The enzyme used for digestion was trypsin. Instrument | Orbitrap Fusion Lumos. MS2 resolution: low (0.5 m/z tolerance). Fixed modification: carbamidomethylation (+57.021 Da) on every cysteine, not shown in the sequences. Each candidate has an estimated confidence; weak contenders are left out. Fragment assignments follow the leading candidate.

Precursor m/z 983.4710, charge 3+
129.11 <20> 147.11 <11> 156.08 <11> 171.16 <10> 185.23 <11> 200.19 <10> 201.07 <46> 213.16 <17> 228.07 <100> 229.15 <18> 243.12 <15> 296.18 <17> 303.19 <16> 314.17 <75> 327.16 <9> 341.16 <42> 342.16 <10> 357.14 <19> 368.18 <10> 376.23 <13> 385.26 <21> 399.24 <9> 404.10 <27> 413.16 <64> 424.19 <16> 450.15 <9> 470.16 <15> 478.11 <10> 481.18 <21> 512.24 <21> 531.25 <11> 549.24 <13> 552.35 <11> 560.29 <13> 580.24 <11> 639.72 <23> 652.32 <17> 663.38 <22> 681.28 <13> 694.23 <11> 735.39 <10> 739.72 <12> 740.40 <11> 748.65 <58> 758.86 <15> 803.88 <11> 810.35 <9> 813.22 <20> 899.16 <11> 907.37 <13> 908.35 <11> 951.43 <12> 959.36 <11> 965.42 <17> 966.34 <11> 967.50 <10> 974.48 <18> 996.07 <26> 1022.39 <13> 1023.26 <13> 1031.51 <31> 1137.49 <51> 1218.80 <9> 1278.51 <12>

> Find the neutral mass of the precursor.
Neutral mass: 2947.391 Da; formula: (m/z − 1.00728) × 3.

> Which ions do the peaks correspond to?
147.11: y1 +K, 376.23: y4 +ASA, 959.36: y9, 1278.51: y11 +YR, 899.16: y16^2, 1031.51: y19^2 +AGH, 1137.49: y21^2 +PD, 758.86: y21^3, 813.22: y22^3 +Y, 201.07: b2 +AE, 314.17: b3 +I, 413.16: b4 +V, 512.24: b5 +V, 129.11: y1-18, 200.19: y2-18, 296.18: b3-18

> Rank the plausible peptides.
{"AEIVVYPDAGHAFNADYRPGYHEASAK": 0.99}

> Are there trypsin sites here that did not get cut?
There are none.

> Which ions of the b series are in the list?
b2, b3, b4 and b5.

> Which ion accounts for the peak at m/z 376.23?
The ion at m/z 376.23 is y4, corresponding to the last 4 residues (ASAK), charge 1+.

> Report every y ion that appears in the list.
y1, y4, y9, y11, y16, y19, y21 and y22.